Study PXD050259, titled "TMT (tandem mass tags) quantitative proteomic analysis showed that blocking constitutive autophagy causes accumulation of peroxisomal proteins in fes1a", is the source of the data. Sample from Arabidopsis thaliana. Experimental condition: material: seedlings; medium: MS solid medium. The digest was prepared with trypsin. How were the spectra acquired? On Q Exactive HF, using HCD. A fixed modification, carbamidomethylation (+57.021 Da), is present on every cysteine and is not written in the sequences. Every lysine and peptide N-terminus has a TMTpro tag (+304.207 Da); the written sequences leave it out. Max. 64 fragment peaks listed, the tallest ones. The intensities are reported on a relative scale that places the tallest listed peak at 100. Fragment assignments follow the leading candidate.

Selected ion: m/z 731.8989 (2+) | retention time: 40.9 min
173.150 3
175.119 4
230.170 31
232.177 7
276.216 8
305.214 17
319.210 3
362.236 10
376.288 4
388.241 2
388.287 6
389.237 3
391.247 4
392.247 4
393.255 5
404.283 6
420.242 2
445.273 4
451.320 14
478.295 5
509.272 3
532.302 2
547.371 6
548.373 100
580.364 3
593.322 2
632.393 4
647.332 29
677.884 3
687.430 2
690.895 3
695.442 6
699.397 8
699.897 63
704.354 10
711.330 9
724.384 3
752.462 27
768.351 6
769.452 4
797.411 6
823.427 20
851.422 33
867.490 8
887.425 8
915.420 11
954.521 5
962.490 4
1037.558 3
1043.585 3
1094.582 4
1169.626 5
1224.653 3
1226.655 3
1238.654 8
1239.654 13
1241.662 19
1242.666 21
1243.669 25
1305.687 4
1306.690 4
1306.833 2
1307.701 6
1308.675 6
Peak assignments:
  548.373 y2
  699.897 p-CH4SO^2
  851.422 b6-CH4SO
  647.332 b4-CH4SO
  752.462 y4
  305.214 whole tag
  451.320 y1
  915.420 b6
  704.354 b5-CH4SO
  362.236 b1
  711.330 b4
  867.490 y5
  887.425 a6
  695.442 y3
  768.351 b5
  954.521 y6
  445.273 b2-CH4SO
  509.272 b2
  1037.558 y7-CH4SO
  532.302 b3-CH4SO
Peptide: GM(ox)SDGFPK (near certain)
Modified residues: oxidation on M2; Chemical formula: C52[13C]14H105N11[15N]4O19S; Calculated mass: 1461.7783 Da; Share of listed intensity explained: 56%; Bond coverage: 7 of 7; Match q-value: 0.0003; Source protein: Mitochondrial phosphate carrier protein 3, mitochondrial (MPT3, Q9FMU6); Position in protein: 212-219